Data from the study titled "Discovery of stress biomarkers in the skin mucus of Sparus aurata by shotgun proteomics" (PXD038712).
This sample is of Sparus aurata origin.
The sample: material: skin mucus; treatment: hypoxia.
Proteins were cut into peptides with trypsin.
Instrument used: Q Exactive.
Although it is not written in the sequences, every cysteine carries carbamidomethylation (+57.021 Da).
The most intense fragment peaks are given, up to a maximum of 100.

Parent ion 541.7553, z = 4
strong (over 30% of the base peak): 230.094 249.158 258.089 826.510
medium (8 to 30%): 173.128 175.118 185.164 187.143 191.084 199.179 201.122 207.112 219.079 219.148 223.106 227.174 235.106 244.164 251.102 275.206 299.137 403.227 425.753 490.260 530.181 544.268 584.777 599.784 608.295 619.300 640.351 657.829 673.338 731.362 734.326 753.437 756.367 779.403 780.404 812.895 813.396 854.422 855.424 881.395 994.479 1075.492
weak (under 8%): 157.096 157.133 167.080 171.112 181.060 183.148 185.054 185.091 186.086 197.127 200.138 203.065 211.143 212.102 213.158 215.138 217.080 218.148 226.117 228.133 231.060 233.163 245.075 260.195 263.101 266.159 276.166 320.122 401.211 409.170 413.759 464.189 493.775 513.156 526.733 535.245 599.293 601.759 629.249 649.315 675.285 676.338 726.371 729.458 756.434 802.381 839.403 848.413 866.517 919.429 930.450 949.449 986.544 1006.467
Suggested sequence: MSSYAYFVQTCREEHKK (90%)
Modified residues: only the fixed ones | Elemental formula: C94H142N26O29S2 | Calculated monoisotopic mass: 2162.9877 Da | Backbone bonds with an ion: 8 of 16 | Measured neutral mass: 2162.992 Da | Residues whose order the peaks leave open: M1-S2, S3-Y4, T10-H15
Labelled peaks: 275.206 is y2 | 544.268 is y8(2+) | 608.295 is y9(2+) | 657.829 is y10(2+) | 731.362 is y11(2+) | 812.895 is y12(2+) | 848.413 is y13(2+) | 649.315 is y15(3+) | 219.079 is b2 | 599.293 is y9-H2O(2+) | 599.784 is y9-NH3(2+) | 839.403 is y13-H2O(2+) | 191.084 is a2 | 813.396 is y12(2+) M+1